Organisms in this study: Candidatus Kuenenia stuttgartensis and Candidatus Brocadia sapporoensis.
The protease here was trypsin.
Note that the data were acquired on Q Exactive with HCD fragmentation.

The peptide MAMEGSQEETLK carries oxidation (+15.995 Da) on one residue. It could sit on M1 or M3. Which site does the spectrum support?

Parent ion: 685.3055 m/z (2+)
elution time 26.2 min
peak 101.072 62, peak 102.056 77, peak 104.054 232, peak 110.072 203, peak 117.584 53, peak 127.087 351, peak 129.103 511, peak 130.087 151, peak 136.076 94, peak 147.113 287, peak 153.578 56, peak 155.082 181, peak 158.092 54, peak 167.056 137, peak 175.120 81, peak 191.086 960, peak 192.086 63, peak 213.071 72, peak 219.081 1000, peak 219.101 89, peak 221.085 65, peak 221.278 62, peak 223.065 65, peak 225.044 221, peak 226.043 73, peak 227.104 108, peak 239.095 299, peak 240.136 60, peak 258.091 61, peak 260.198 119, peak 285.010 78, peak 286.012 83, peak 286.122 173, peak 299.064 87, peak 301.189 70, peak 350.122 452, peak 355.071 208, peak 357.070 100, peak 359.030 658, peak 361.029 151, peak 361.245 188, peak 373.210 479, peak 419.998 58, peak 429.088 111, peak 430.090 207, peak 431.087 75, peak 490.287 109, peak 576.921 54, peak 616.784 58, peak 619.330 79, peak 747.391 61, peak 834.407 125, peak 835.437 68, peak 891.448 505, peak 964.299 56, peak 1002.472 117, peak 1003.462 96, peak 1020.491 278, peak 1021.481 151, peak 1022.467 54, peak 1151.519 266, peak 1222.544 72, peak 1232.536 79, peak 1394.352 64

The fragment evidence, b(2) at 219.081 and y(10) at 1151.519, agrees with M1 but not with M3. The modification is assigned to M1: M[+15.9949]AMEGSQEETLK.

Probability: 0.99
Marked peaks: 101.072 [imm(Q)] | 102.056 [imm(E)] | 104.054 [imm(M)] | 129.103 [y(1)-H2O] | 130.087 [y(1)-NH3] | 147.113 [y(1)] | 155.082 [b(2)-CH4SO] | 191.086 [a(2)] | 219.081 [b(2)] | 260.198 [y(2)] | 286.122 [b(3)-CH4SO] | 350.122 [b(3)] | 361.245 [y(3)] | 490.287 [y(4)] | 619.330 [y(5)] | 747.391 [y(6)] | 891.448 [y(8)] | 1002.472 [y(9)-H2O] | 1003.462 [y(9)-NH3] | 1020.491 [y(9)] | 1151.519 [y(10)]